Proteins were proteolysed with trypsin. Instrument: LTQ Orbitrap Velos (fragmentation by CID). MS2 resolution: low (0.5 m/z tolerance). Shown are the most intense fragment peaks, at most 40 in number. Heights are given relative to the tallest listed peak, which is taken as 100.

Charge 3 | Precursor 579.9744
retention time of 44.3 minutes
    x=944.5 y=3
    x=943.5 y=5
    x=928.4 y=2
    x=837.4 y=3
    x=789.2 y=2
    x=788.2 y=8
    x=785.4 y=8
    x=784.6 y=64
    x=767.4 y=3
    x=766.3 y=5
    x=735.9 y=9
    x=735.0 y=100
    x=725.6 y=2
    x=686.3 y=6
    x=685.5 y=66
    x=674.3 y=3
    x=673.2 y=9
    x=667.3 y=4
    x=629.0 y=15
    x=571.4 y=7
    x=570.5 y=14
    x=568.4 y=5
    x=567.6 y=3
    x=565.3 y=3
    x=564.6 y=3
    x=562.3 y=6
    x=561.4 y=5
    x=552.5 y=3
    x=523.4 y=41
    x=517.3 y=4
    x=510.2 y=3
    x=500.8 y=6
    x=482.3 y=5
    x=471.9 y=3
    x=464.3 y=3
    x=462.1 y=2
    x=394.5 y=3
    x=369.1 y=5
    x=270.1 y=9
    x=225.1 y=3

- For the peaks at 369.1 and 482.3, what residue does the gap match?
  The observed gap, 113.2, agrees with the residue mass of leucine or isoleucine (L/I), 113.1.

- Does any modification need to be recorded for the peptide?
  Affirmative: oxidation on M15.

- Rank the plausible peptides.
  * GLVVIKPSGVDYDTM[Oxidation]K, confident

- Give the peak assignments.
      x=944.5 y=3 unknown
    x=943.5 y=5 unknown
    x=928.4 y=2 unknown
    x=837.4 y=3 unknown
    x=789.2 y=2 y6+i
    x=788.2 y=8 y6
    x=785.4 y=8 unknown
    x=784.6 y=64 y14^2
    x=767.4 y=3 unknown
    x=766.3 y=5 unknown
    x=735.9 y=9 unknown
    x=735.0 y=100 y13^2
    x=725.6 y=2 unknown
    x=686.3 y=6 unknown
    x=685.5 y=66 y12^2
    x=674.3 y=3 y5+i
    x=673.2 y=9 y5
    x=667.3 y=4 unknown
    x=629.0 y=15 y11^2
    x=571.4 y=7 unknown
    x=570.5 y=14 unknown
    x=568.4 y=5 unknown
    x=567.6 y=3 unknown
    x=565.3 y=3 unknown
    x=564.6 y=3 y10^2
    x=562.3 y=6 unknown
    x=561.4 y=5 unknown
    x=552.5 y=3 unknown
    x=523.4 y=41 y14^3
    x=517.3 y=4 unknown
    x=510.2 y=3 y4
    x=500.8 y=6 unknown
    x=482.3 y=5 b5
    x=471.9 y=3 unknown
    x=464.3 y=3 unknown
    x=462.1 y=2 unknown
    x=394.5 y=3 y6^2
    x=369.1 y=5 b4
    x=270.1 y=9 b3
    x=225.1 y=3 unknown

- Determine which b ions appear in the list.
  b3, b4 and b5.